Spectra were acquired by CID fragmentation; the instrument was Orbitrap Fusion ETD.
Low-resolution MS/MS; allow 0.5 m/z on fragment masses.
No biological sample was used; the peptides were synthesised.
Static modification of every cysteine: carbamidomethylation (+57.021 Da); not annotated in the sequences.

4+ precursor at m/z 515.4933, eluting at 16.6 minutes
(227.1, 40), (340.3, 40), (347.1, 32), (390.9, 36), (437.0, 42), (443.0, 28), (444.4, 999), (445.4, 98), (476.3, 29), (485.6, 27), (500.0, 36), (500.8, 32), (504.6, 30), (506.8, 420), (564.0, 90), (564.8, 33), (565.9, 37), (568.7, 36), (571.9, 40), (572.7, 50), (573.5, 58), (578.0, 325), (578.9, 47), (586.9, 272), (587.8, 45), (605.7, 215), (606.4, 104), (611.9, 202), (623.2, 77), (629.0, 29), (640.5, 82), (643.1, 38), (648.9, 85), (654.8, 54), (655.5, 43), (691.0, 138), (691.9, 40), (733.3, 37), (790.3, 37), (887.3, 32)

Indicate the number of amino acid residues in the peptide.
Number of residues: 20.

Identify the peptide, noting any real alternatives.
PETLTHTASPHPGGAEEGDR, probability 0.99

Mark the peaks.
b2 (227.1) | b6 2+ (340.3) | y3 (347.1) | y9 2+ (444.4) | y4 (476.3) | y15 3+ (506.8) | y17 3+ or b11-H2O 2+ (578.0) | b11 2+ (586.9) | y18 3+ (611.9) | y13 2+ (640.5) | y14 2+ (691.0) | y7 (733.3) | y8 (790.3) | y9 (887.3)